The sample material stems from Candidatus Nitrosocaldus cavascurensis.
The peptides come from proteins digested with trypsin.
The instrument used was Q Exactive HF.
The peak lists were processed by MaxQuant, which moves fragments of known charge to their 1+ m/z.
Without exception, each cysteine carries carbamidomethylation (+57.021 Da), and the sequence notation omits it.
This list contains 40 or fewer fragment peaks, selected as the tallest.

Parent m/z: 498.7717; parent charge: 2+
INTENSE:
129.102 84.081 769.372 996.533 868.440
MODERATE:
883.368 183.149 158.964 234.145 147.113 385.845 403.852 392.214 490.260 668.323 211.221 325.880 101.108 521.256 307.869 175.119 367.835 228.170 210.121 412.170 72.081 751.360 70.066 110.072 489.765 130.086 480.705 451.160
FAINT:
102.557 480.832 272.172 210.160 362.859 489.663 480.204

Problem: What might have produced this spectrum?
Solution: KVTFESASK - confident

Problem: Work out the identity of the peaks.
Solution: 129.102 -> y1-H2O, 84.081 -> K-NH3 immonium, 769.372 -> y7, 996.533 -> p, 868.440 -> y8, 234.145 -> y2, 147.113 -> y1, 392.214 -> y4, 490.260 -> p-NH3²⁺, 668.323 -> y6, 101.108 -> a1, 521.256 -> y5, 228.170 -> b2, 72.081 -> V immonium, 751.360 -> y7-H2O, 489.765 -> p-H2O²⁺, 130.086 -> y1-NH3, 210.160 -> b2-H2O

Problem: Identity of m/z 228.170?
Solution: Ion: b2. m/z: 228.170. Corresponds to the first 2 residues (KV), charge 1+.

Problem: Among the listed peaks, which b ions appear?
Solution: b2.